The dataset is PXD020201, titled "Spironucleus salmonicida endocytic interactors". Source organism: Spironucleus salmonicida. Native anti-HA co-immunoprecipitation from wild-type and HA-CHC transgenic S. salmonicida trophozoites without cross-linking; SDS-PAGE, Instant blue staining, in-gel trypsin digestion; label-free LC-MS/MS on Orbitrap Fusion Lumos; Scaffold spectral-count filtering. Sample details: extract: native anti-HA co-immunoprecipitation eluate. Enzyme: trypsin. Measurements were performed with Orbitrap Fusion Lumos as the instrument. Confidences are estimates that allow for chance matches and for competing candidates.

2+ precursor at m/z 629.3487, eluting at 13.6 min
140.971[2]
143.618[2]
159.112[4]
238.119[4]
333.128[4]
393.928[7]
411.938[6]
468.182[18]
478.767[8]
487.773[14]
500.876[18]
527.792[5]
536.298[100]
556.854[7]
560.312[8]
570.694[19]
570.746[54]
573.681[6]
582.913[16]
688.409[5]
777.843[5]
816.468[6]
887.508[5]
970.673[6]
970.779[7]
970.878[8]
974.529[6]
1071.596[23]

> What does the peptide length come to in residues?
12 residues.

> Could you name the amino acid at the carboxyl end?
Arginine, symbol R.

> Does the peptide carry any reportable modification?
No, none to report.

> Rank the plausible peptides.
SVPSAQKSAVQR, probability 0.99

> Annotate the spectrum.
y5 at 560.312; y6 +K at 688.409; y7 +Q at 816.468; y8 +A at 887.508; y9 +S at 974.529; y9++ at 487.773; y10 +P at 1071.596; y10++ at 536.298; y9-H2O++ at 478.767; y10-NH3++ at 527.792; a2 at 159.112

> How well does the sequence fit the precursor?
The error is -0.7 ppm relative to the theoretical m/z of 629.3491.